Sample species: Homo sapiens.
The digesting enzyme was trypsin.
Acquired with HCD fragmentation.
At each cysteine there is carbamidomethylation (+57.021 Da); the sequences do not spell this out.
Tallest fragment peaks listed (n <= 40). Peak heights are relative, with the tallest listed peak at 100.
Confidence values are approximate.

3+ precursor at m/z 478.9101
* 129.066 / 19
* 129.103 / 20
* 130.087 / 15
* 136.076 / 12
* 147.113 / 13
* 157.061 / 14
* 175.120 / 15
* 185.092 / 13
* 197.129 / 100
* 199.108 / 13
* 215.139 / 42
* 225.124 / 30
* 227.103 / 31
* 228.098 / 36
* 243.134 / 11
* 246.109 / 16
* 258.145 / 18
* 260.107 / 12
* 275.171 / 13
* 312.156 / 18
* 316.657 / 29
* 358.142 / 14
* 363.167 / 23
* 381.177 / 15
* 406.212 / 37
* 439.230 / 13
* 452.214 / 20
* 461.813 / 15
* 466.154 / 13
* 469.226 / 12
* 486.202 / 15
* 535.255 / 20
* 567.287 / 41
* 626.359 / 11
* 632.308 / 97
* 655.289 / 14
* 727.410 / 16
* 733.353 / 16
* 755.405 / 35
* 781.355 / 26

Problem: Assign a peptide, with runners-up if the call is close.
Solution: ELSSALTTPEMQK (firm, 99%)

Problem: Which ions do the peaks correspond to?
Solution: 129.103 [y1-18]; 130.087 [y1-17]; 147.113 [y1]; 215.139 [a2]; 225.124 [b2-18]; 228.098 [int SSA-18]; 243.134 [b2]; 246.109 [int SSA]; 258.145 [y2-17]; 275.171 [y2]; 312.156 [b3-18]; 316.657 [y5^2+]; 358.142 [int PEM]; 406.212 [y3]; 486.202 [int PEMQ]; 535.255 [y4]; 632.308 [y5]; 733.353 [y6]

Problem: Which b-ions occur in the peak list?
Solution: b2.